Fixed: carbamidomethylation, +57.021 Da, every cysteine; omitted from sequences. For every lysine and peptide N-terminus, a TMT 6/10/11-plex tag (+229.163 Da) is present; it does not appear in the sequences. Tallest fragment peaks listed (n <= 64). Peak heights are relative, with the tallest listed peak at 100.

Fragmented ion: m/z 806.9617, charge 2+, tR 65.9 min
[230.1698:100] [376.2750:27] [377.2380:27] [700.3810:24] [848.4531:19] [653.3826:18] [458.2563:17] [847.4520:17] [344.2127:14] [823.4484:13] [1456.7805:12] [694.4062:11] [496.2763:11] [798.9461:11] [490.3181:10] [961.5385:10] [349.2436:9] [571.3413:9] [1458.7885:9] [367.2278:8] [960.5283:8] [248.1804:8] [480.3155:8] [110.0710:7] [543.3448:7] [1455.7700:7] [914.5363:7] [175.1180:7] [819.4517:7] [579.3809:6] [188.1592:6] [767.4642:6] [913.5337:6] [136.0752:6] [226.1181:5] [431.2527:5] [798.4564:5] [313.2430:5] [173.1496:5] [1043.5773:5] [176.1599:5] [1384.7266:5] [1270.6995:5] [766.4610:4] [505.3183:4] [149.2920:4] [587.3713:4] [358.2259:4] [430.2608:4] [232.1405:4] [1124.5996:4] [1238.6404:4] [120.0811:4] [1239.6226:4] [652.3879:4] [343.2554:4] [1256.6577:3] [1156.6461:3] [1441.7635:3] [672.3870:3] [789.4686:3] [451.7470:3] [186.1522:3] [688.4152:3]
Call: NNLEFIYNK
Confidence: secure, 99%
Monoisotopic mass: 1611.9026 Da
Mass error: +3.8 ppm
Cleavages seen: 8 of 8
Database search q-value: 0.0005
Order not shown by the fragments: none
What each peak is: 120.0811 [immonium F]; 136.0752 [immonium Y]; 230.1698 [tag ion]; 344.2127 [b1]; 376.2750 [y1]; 430.2608 [a2]; 458.2563 [b2]; 490.3181 [y2]; 543.3448 [a3]; 571.3413 [b3]; 653.3826 [y3]; 672.3870 [a4]; 700.3810 [b4]; 766.4610 [y4]; 819.4517 [a5]; 847.4520 [b5]; 913.5337 [y5]; 960.5283 [b6]

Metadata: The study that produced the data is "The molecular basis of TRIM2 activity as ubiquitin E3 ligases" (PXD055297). Species listed for the study: Homo sapiens and Mus musculus. Experimental condition: method: TMT isobaric labelling, high pH reversed-phase fractionation, nanoLC-MS/MS DDA; fraction: fraction 3. The peptides result from digestion with trypsin. Ion dissociation was performed by HCD.